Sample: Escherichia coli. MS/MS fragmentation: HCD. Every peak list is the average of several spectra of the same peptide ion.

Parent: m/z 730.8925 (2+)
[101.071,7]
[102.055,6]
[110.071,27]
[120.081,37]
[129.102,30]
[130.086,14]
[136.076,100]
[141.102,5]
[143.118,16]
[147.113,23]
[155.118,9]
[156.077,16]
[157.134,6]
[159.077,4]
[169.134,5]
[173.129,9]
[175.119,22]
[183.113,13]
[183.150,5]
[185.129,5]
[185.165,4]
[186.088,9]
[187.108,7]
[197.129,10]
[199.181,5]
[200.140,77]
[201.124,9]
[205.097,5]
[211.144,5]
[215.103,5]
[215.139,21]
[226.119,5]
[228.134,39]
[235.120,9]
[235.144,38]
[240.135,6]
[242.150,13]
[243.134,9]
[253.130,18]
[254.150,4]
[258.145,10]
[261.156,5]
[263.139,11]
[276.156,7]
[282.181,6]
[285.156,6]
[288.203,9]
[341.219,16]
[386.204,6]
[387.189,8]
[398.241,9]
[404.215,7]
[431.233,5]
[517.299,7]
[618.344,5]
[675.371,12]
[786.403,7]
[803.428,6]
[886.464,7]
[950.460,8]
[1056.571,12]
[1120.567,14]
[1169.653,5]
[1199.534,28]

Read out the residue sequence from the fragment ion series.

Since the precursor at m/z 730.8925 has charge 2+, its neutral mass is 1459.770 Da.

y ions: C-terminus first, starting mass water plus a proton (19.018):
y1 147.113: +128.095 = K
y2 276.156: +129.043 = E
y3 404.215: +128.059 = Q
y4 517.299: +113.084 = L/I
y5 618.344: +101.045 = T
y6 675.371: +57.027 = G
y7 803.428: +128.057 = Q
y8 950.460: +147.032 = M(+15.99)
y10 1120.567: +170.107 = a gap consistent with A + V, or G + L/I
From the final y ion to the whole peptide (MH+): 340.21 = an unresolved gap

b series, read from the N-terminus, starting from a proton (1.007):
b2 228.134: +227.127 = a gap consistent with A + R, or L/I + N, or Q + V
b3 341.219: +113.085 = L/I
b4 398.241: +57.022 = G

Across the two ladders, b 398.241 to the complement of y 950.460: 113.08 = L/I

Result: [227.127 Da]LGLM[Oxidation]QGTLQEK, incomplete where a mass is shown. Each L may be isoleucine.

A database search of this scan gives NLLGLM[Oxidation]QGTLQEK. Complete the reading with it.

227.127: NL, 227.127 by calculation
Peptide mass: 1459.770 Da (calculated).

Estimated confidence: near certain
Labelled peaks: y1 (147.113), y2 (276.156), y3 (404.215), y4 (517.299), y5 (618.344), y6 (675.371), y7 (803.428), y8 (950.460), y10 (1120.567), b2 (228.134), b3 (341.219), b4 (398.241), y1-H2O (129.102), y1-NH3 (130.086), y2-H2O (258.145), y3-H2O (386.204), y3-NH3 (387.189), y8-CH4SO (886.464), y10-CH4SO (1056.571), y11-CH4SO (1169.653), a2 (200.140), int. LGLM[Oxidation] (431.233), imm. Q (101.071), imm. E (102.055)